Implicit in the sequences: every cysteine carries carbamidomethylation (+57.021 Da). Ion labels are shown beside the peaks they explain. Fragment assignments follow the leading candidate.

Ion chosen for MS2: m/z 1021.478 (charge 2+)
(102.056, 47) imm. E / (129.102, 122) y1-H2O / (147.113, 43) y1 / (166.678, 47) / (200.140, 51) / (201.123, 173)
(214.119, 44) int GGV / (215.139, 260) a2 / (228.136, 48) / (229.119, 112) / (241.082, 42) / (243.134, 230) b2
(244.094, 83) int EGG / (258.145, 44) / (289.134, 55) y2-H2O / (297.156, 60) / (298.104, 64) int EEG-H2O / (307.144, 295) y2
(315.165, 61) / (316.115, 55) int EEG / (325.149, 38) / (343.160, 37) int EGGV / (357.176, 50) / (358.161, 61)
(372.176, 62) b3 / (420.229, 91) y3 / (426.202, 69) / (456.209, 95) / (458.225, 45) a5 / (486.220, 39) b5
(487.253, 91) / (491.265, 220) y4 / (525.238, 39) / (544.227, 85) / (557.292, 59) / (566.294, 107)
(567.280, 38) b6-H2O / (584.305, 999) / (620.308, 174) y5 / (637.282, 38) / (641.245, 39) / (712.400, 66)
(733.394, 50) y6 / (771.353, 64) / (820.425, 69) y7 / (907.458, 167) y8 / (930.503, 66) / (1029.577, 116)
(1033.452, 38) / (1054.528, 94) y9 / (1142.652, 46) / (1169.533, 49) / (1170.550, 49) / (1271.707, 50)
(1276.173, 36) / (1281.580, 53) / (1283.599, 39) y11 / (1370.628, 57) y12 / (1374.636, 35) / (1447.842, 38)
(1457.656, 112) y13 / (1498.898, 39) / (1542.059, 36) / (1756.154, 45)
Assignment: LEEGGVSSNDFSSLEALCK
Chance of being right: 0.99
Explained intensity: 44%
Protein match: Threonine--tRNA ligase 1, cytoplasmic (TARS1, P26639)
Position in protein: 189-207

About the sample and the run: The specimen is from Homo sapiens. The sample: clinical group: histologically normal; time: adult; material: esophagus; extract: basic reversed-phase peptide fractionation; method: basic reversed-phase fractionation, LTQ Orbitrap Velos; fraction: 03. Fragmentation used: HCD.